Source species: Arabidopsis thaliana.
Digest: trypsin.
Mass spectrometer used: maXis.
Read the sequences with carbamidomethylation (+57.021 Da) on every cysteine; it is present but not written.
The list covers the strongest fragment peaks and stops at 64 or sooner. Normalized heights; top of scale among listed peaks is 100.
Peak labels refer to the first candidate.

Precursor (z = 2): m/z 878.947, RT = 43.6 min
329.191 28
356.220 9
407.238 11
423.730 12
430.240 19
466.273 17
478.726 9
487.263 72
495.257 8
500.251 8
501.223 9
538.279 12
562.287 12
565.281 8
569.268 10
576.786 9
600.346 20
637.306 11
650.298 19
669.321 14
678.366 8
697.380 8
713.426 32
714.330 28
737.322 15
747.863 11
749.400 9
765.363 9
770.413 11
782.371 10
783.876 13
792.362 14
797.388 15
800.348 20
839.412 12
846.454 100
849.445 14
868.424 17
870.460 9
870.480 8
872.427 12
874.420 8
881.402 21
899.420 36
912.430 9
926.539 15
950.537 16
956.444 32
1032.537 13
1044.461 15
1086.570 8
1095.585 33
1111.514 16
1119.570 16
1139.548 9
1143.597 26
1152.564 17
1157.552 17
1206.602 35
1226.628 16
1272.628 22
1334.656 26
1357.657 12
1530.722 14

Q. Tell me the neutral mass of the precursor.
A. Using (m/z − 1.00728) × 2, the mass is 1755.879 Da.

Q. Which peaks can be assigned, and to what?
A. 329.191 is y3+; 356.220 is b3+; 430.240 is y4+; 487.263 is y5+; 600.346 is y6+; 713.426 is y7+; 926.539 is y9+; 1044.461 is b9+; 1086.570 is y10+; 1139.548 is b10-H2O+; 1143.597 is y11+; 1157.552 is b10+; 1272.628 is y12+; 1530.722 is y14+

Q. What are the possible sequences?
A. IIEEEGCNVLIGTPGR
Estimated confidence: 0.99